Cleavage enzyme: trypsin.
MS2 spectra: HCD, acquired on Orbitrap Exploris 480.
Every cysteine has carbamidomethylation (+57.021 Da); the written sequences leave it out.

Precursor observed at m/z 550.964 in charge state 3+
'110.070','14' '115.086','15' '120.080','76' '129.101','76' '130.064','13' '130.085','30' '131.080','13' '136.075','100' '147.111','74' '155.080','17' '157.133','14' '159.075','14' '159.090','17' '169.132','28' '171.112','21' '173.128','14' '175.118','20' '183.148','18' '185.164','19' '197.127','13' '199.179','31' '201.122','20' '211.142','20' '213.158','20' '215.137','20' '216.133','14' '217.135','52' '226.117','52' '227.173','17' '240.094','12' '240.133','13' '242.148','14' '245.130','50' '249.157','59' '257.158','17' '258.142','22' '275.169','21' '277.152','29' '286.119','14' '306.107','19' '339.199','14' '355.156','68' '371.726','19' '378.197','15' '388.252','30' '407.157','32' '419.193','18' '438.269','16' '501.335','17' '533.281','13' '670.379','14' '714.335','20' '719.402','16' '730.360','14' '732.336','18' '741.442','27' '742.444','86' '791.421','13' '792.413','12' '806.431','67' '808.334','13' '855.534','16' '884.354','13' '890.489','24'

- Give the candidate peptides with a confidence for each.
  1) LYTPQEISAM(+15.99)ILQK, probability 0.99

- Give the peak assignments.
  - y1, 147.11
- y2, 275.17
- y3, 388.25
- y4, 501.34
- y6, 719.40
- y7, 806.43
- b2, 277.15
- b3, 378.20
- y1-H2O, 129.10
- y1-NH3, 130.09
- y2-H2O, 257.16
- y2-NH3, 258.14
- y7-CH4SO, 742.44
- b6-H2O, 714.34
- a2, 249.16
- internal-SAM(+15.99), 306.11
- internal-PQE, 355.16
- internal-ISAM(+15.99), 419.19
- imm. Y, 136.08